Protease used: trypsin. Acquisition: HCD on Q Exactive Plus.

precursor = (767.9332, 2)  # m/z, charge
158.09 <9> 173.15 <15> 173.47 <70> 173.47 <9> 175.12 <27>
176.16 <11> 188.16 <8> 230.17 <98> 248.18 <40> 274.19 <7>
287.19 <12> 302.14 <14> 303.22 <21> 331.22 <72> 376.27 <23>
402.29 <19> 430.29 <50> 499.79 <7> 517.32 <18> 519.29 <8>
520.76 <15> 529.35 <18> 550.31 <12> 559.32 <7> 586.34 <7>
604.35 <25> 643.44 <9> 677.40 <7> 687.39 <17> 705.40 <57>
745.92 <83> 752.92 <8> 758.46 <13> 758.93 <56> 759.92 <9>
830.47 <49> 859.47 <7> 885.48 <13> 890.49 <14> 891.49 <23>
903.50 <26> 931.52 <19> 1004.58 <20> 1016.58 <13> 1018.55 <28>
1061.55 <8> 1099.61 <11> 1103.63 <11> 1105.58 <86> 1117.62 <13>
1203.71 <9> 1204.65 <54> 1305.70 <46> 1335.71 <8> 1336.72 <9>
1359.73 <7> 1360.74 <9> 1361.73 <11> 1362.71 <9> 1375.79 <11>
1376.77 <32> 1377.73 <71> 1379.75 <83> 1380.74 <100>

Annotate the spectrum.
y1 175.12, y5 519.29, y8 830.47, y9 931.52, y10 1018.55, y11 1105.58, y12 1204.65, b1 331.22, b2 430.29, b3 517.32, b4 604.35, b5 705.40, b7 903.50, b8 1016.58, b9 1117.62, y1-NH3 158.09, y3-NH3 302.14, b4-H2O 586.34, b5-H2O 687.39, b7-H2O 885.48, b9-H2O 1099.61, a1 303.22, a2 402.29, a5 677.40, precursor-H2O++ 758.93, cleaved tag 230.17

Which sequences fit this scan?
(+229.16)-TVSSTPTITVSGR [confident]